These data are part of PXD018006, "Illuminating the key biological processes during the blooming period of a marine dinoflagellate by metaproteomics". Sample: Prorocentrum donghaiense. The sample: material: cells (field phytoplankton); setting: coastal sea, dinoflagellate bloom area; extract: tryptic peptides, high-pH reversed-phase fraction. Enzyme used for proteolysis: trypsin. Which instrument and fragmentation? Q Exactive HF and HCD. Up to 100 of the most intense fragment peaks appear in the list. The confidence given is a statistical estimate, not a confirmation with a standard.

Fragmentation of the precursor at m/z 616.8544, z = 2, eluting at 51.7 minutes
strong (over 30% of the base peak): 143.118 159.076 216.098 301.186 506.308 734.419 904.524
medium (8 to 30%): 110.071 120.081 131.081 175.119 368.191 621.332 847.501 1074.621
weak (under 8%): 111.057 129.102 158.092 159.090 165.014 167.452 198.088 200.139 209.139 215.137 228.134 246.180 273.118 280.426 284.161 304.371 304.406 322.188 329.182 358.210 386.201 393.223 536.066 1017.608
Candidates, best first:
  TGGIGIIDLAFR - 0.99
Monoisotopic mass: 1231.6925 Da; Error: +1.4 ppm; Bonds covered: 10 of 11; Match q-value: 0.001; Measured neutral mass: 1231.694 Da
Labelled peaks:
120.081	immonium F
131.081	a2
158.092	y1-17
159.076	b2
175.119	y1
198.088	b3-18
216.098	b3
228.134	GGI internal
301.186	a4
322.188	y2
329.182	b4
358.210	a5
368.191	b5-18
386.201	b5
393.223	y3
506.308	y4
621.332	y5
734.419	y6
847.501	y7
904.524	y8
1017.608	y9
1074.621	y10